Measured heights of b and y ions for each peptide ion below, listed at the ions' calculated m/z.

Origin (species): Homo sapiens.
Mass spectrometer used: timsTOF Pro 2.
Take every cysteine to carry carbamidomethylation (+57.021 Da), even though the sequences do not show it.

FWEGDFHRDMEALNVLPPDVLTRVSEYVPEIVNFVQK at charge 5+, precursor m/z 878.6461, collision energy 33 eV
424.255:46% = y7^2
537.303:100% = y9^2
586.837:42% = y10^2
635.351:31% = y5
734.420:22% = y6
761.314:27% = b12^2
817.856:47% = b13^2
847.504:22% = y7
874.878:30% = b14^2
924.412:32% = b15^2
976.546:19% = y8
980.954:45% = b16^2
1073.599:15% = y9
1166.631:35% = y20^2
1271.699:37% = y22^2

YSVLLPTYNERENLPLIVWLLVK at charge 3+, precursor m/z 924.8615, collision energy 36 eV
350.171:37% = b3
463.255:88% = b4
540.863:63% = y9^2
576.339:63% = b5
597.405:34% = y10^2
673.392:26% = b6
757.497:73% = y6
846.933:40% = b14^2
952.002:43% = b16^2
1000.072:42% = y16^2
1050.596:46% = y17^2
1080.718:21% = y9
1099.123:100% = y18^2
1155.665:31% = y19^2
1180.589:21% = b10
1212.207:34% = y20^2
1305.257:36% = y22^2
1592.989:4% = y13
1692.859:16% = b14

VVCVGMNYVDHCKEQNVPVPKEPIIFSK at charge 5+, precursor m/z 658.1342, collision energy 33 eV
359.175:50% = b3
381.213:62% = y3
529.816:40% = y9^2
579.350:69% = y10^2
627.876:70% = y11^2
637.786:54% = b11^2
704.434:55% = y6
734.432:62% = y13^2
833.477:60% = y7
961.572:48% = y8
1058.625:60% = y9
1075.575:100% = y18^2
1133.089:6% = y19^2
1157.693:69% = y10
1254.746:41% = y11
1274.566:34% = b11
1353.814:44% = y12

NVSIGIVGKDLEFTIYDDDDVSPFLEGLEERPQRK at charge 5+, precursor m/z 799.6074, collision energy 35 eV
301.151:37% = b3
414.235:28% = b4
471.256:30% = b5
528.325:24% = y4
548.822:25% = b11^2
584.340:13% = b6
613.343:22% = b12^2
621.333:39% = y10^2
677.875:52% = y11^2
683.409:28% = b7
684.426:25% = y5
686.877:36% = b13^2
737.401:35% = b14^2
740.430:30% = b8
751.410:41% = y12^2
799.936:78% = y13^2
813.469:11% = y6
843.452:100% = y14^2
875.475:24% = b16^2
892.986:37% = y15^2
950.500:43% = y16^2
983.552:22% = b10
1008.013:14% = y17^2
1065.527:35% = y18^2
1096.636:21% = b11
1105.529:38% = b20^2
1123.040:69% = y19^2
1155.063:23% = b21^2
1198.579:16% = b22^2
1204.572:32% = y20^2
1225.679:23% = b12
1261.114:14% = y21^2
1372.747:14% = b13
1473.795:16% = b14
1586.879:25% = b15

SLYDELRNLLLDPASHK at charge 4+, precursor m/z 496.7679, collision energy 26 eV
270.150:100% = y5^2
284.172:63% = y2
371.204:51% = y3
442.241:59% = y4
496.246:37% = b8^2
539.294:68% = y5
654.321:57% = y6
753.425:61% = y13^2
767.405:74% = y7
877.441:63% = b7
991.484:43% = b8

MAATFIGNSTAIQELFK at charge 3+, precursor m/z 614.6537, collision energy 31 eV
274.122:12% = b3
294.181:76% = y2
375.170:45% = b4
407.265:37% = y3
522.238:81% = b5
536.308:47% = y4
575.809:67% = y10^2
604.320:63% = y11^2
635.322:80% = b6
664.366:37% = y5
692.344:24% = b7
777.451:39% = y6
806.387:93% = b8
848.488:100% = y7
893.419:7% = b9
949.535:51% = y8
1036.567:32% = y9
1065.503:12% = b11
1178.587:14% = b12
1207.632:36% = y11
1320.716:35% = y12

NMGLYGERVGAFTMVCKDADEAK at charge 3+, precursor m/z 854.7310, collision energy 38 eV
218.150:6% = y2
303.112:91% = b3
347.193:42% = y3
518.242:47% = y9^2
533.257:52% = y5
574.779:26% = b11^2
583.763:96% = y10^2
634.286:63% = y11^2
648.284:43% = y6
648.314:72% = b12^2
698.838:100% = b13^2
743.339:81% = y13^2
776.378:37% = y7
813.892:93% = b15^2
921.425:55% = b8
936.409:24% = y8
963.956:40% = y17^2
992.467:65% = y18^2
1035.478:69% = y9
1050.987:72% = b19^2
1073.998:77% = y19^2
1108.500:79% = b20^2
1130.541:40% = y20^2
1159.051:43% = y21^2
1208.540:45% = b22^2
1267.566:58% = y11
1295.620:6% = b12
1396.668:40% = b13

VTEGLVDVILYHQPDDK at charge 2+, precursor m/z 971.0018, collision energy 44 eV
387.187:32% = b4
474.219:50% = y4
500.271:100% = b5
599.340:29% = b6
602.278:36% = y5
714.367:24% = b7
739.337:34% = y6
813.435:50% = b8
902.400:36% = y7
926.519:27% = b9
1039.603:9% = b10
1128.568:36% = y9
1202.667:23% = b11
1227.637:33% = y10
1342.664:12% = y11
1441.732:5% = y12
1467.784:5% = b13

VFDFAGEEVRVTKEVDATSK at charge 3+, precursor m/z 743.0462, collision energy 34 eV
247.144:63% = b2
362.171:100% = b3
406.230:66% = y4
509.239:40% = b4
575.780:80% = b10^2
580.277:45% = b5
617.344:18% = y11^2
620.325:45% = y6
795.920:66% = y14^2
824.431:55% = y15^2
859.950:59% = y16^2
877.463:31% = y8
911.455:34% = b16^2
933.484:49% = y17^2
990.997:64% = y18^2
997.497:44% = b18^2
1064.531:67% = y19^2
1249.621:31% = b11

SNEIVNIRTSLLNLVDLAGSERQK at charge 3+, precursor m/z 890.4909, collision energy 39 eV
275.171:21% = y2
331.125:31% = b3
444.209:9% = b4
444.749:33% = y8^2
551.796:35% = y10^2
614.338:30% = b11^2
657.320:6% = b6
704.369:37% = y6
727.902:28% = b13^2
775.406:24% = y7
784.444:22% = b14^2
872.484:17% = y16^2
891.491:100% = b16^2
983.552:17% = b18^2
1003.517:23% = y9
1064.098:21% = y19^2
1102.585:26% = y10
1113.632:22% = y20^2
1114.585:10% = b10
1262.180:22% = b23^2

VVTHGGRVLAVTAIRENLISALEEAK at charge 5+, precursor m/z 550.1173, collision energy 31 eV
476.235:55% = y4
545.330:100% = b11^2
595.854:57% = b12^2
660.356:54% = y6
747.388:80% = y7
778.936:77% = y14^2
829.460:70% = y15^2
860.472:56% = y8
887.508:53% = b17^2
1089.653:38% = b11
1098.639:23% = y20^2

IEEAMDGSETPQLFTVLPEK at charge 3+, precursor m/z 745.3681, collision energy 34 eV
243.134:75% = b2
276.155:71% = y2
372.177:62% = b3
373.208:49% = y3
443.214:39% = b4
486.292:57% = y4
574.254:21% = b5
585.361:43% = y5
586.340:100% = y10^2
636.864:37% = y11^2
686.408:56% = y6
689.281:80% = b6
773.412:65% = y14^2
833.477:61% = y7
946.561:66% = y8
962.377:58% = b9
1063.425:62% = b10
1074.619:48% = y9
1171.672:27% = y10
1288.536:31% = b12
1401.620:41% = b13